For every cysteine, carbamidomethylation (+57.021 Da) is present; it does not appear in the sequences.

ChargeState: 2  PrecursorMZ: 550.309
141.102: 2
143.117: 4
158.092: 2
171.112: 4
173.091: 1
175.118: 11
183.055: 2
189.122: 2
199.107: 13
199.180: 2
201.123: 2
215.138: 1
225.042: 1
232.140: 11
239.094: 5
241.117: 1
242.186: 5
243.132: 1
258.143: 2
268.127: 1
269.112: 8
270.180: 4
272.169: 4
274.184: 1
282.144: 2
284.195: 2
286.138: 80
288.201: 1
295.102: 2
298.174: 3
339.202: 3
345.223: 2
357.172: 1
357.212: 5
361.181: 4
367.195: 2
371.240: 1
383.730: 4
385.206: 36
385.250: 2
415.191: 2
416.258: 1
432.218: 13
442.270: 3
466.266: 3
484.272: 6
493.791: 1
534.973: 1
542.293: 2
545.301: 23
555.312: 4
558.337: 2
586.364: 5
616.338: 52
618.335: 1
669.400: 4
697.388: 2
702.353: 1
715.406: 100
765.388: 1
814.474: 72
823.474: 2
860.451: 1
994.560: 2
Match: (+42.01)-DKVVALAEGR (99%)
Modifications: acetylation on the N-terminus | Backbone bonds with an ion: 8 of 9 | Neutral mass: 1098.603 Da
Peak assignments:
141.102: 2 "?"
143.117: 4 "int(VA-CO)"
158.092: 2 "y1-NH3"
171.112: 4 "int(VA)"
173.091: 1 "?"
175.118: 11 "y1"
183.055: 2 "?"
189.122: 2 "?"
199.107: 13 "?"
199.180: 2 "?"
201.123: 2 "?"
215.138: 1 "?"
225.042: 1 "?"
232.140: 11 "y2"
239.094: 5 "?"
241.117: 1 "?"
242.186: 5 "?"
243.132: 1 "?"
258.143: 2 "a2"
268.127: 1 "b2-H2O"
269.112: 8 "b2-NH3"
270.180: 4 "int(VVA)"
272.169: 4 "?"
274.184: 1 "?"
282.144: 2 "?"
284.195: 2 "int(VAL)"
286.138: 80 "b2"
288.201: 1 "?"
295.102: 2 "?"
298.174: 3 "?"
339.202: 3 "?"
345.223: 2 "?"
357.172: 1 "?"
357.212: 5 "a3"
361.181: 4 "y3"
367.195: 2 "b3-H2O"
371.240: 1 "?"
383.730: 4 "?"
385.206: 36 "b3"
385.250: 2 "?"
415.191: 2 "y4-NH3"
416.258: 1 "?"
432.218: 13 "y4"
442.270: 3 "?"
466.266: 3 "b4-H2O"
484.272: 6 "b4"
493.791: 1 "?"
534.973: 1 "?"
542.293: 2 "?"
545.301: 23 "y5"
555.312: 4 "b5"
558.337: 2 "?"
586.364: 5 "?"
616.338: 52 "y6"
618.335: 1 "?"
669.400: 4 "?"
697.388: 2 "?"
702.353: 1 "?"
715.406: 100 "y7"
765.388: 1 "?"
814.474: 72 "y8"
823.474: 2 "?"
860.451: 1 "?"
994.560: 2 "?"

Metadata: Derived from Homo sapiens. Sample details: run type: fraction series; strain: Jurkat; material: cell lysate; extract: ubiquitinated peptides (COFRADIC enrichment); method: Q Exactive. Digestion was done with trypsin. Fragmentation technique: HCD.